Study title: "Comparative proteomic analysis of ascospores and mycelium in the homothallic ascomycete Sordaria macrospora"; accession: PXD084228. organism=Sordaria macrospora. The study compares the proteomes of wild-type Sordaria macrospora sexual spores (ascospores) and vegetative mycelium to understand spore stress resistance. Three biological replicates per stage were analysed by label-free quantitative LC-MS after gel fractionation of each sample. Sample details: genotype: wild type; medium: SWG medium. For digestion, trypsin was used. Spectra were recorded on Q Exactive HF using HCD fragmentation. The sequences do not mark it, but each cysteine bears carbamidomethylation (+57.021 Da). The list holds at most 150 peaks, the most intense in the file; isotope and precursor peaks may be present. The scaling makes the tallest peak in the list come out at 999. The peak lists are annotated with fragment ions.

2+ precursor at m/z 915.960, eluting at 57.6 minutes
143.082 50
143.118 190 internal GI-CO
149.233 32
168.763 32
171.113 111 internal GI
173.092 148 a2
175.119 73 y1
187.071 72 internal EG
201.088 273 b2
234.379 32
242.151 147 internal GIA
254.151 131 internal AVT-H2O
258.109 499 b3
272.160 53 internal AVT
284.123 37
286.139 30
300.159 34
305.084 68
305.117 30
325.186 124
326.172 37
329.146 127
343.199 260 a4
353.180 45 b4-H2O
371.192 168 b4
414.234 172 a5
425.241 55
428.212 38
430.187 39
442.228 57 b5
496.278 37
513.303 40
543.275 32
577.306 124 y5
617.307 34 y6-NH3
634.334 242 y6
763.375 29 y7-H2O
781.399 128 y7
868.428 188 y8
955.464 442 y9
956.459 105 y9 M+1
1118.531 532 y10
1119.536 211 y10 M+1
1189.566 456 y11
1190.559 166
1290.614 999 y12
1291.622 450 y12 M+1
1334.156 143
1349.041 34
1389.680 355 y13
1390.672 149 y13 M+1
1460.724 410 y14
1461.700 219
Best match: AEGIAVTAYSSFGPASFR
Chance of being right: 0.99
Modifications: none
Theoretical neutral mass: 1829.8948 Da
Intensity explained: 83%
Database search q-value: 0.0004
Protein match: NADP-dependent oxidoreductase domain-containing protein (SMACR_04649, A0A8S8ZGR5)
Neutral mass: 1829.905 Da
Stretches of unproven order: A1-E2, P14-F17